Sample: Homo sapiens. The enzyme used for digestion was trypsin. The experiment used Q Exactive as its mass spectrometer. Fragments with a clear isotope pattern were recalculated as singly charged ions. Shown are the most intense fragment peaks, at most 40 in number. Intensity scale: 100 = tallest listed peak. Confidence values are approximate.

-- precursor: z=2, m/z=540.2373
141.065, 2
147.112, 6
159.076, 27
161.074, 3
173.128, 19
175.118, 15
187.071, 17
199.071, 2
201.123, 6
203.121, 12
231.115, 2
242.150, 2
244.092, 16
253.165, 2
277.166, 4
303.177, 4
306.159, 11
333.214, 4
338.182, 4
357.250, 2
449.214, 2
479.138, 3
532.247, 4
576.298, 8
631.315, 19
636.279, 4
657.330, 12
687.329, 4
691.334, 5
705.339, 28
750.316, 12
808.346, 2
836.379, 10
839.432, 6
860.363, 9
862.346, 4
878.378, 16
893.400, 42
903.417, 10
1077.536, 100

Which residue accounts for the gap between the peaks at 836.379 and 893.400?
Gap 57.021: glycine (G), residue mass 57.021.

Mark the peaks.
893.400 = y8 | 705.339 = y6 | 159.076 = a2 | 187.071 = b2 | 244.092 = b3 | 836.379 = y7 | 576.298 = y5 | 147.112 = y1 | 687.329 = y6-H2O | 333.214 = y3

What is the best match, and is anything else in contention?
DAGMENESVK, probability 0.99

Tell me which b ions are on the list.
b2 and b3.

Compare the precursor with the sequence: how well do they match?
We calculate m/z 540.2373, so the error is 0.0 ppm.